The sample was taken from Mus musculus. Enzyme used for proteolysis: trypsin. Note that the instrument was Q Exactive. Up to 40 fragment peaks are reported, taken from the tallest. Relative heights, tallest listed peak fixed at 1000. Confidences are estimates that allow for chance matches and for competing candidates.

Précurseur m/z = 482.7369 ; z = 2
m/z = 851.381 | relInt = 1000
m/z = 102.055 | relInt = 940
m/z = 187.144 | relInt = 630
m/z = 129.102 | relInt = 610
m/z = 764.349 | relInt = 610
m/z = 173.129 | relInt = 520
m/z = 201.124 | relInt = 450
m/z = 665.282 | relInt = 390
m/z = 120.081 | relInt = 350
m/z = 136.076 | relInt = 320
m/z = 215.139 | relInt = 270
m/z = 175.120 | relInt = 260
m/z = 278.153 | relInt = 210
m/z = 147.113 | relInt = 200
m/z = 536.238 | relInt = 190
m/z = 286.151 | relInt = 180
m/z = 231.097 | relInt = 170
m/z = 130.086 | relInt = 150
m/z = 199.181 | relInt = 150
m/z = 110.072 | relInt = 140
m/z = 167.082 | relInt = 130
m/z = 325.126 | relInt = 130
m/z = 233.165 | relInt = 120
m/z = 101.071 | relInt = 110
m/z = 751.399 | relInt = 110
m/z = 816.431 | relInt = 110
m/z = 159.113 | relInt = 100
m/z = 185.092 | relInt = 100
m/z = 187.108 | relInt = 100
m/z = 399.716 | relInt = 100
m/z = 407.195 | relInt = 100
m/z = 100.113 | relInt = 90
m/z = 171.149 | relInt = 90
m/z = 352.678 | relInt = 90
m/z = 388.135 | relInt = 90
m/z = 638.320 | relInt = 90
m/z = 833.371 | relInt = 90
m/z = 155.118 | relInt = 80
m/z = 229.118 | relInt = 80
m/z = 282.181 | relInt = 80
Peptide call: LSVEEEMK (firm, 99%)
Error: +1.0 ppm
Bond coverage: 7 of 7
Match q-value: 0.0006
Organism: Mus musculus
Neutral mass: 963.459 Da
Order not shown by the fragments: none
Interpreted peaks: Imm-E at 102.055, y1-H2O at 129.102, y1-NH3 at 130.086, y1 at 147.113, internal-SV-CO at 159.113, a2 at 173.129, internal-SV at 187.108, b2 at 201.124, internal-VE at 229.118, y2 at 278.153, b3-H2O at 282.181, internal-EEE at 388.135, y3 at 407.195, y4 at 536.238, y5 at 665.282, y6 at 764.349, y7-H2O at 833.371, y7 at 851.381